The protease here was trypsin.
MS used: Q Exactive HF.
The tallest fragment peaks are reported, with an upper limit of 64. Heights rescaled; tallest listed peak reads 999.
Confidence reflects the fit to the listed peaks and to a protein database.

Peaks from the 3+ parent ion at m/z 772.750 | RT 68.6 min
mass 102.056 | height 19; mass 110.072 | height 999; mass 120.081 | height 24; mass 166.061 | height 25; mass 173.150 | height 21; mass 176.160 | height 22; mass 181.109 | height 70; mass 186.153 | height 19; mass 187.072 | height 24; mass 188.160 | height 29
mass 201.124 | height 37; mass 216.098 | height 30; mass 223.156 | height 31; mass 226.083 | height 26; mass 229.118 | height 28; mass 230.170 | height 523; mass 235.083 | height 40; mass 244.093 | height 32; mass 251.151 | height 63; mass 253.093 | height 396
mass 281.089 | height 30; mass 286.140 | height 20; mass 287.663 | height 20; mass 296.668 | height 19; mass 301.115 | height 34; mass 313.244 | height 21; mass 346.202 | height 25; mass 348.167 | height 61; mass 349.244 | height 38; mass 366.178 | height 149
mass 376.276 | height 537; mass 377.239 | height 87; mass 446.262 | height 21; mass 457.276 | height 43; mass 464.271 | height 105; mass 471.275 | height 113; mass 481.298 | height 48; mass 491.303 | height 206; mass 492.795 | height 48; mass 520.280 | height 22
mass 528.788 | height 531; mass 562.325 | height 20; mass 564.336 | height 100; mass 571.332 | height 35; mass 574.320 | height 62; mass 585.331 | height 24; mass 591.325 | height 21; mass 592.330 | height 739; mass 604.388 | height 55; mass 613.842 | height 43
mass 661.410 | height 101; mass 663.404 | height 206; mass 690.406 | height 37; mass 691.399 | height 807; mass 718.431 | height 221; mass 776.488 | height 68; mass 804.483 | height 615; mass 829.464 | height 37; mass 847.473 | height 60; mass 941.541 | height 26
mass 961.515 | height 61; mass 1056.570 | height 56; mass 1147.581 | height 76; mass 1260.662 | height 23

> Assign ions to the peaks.
y1+ +K[TMT6plex] (376.276); y2+ +D (491.303); y3+ +I (604.388); y4+ +G (661.410); y5+ +G (718.431); y6+ +E (847.473); y7+ +N (961.515); y9+ +GE (1147.581); y10+ +I (1260.662); b1+ +[TMT6plex]-F (377.239); b2+ +S (464.271); b3+ +Q (592.330); b4+ +V (691.399); b5+ +L (804.483); b6+ +H (941.541); b6++ (471.275); b7+ +D (1056.570); b7++ (528.788); b8++ +I (585.331); b9++ +G (613.842); y6-H2O+ (829.464); b2-H2O+ (446.262); b3-H2O+ (574.320); b7-NH3++ (520.280); a1+ (349.244); a3+ (564.336); a4+ (663.404); a5+ (776.488); internal GE (187.072); internal DI-CO (201.124); internal SQ (216.098); internal LH-CO (223.156); internal EN-H2O (226.083); internal DI (229.118); internal EN (244.093); internal LH (251.151); internal HD (253.093); internal DIG (286.140); internal GEN (301.115); internal LHD (366.178); immonium E (102.056); immonium H (110.072); immonium F (120.081); intact tag (230.170)

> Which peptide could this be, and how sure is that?
[TMT6plex]-FSQVLHDIGENEGGIDK[TMT6plex] (99%)

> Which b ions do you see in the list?
b1, b2, b3, b4, b5, b6, b7, b8 and b9.

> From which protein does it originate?
1,4-alpha-glucan-branching enzyme (Gbe1, Q9D6Y9), residues 52 to 68; it is shared, with other genes numbering 2.

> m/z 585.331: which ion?
m/z 585.331 = b8++; the first 8 residues (FSQVLHDI), charge 2+.

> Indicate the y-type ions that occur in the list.
y1, y2, y3, y4, y5, y6, y7, y9 and y10.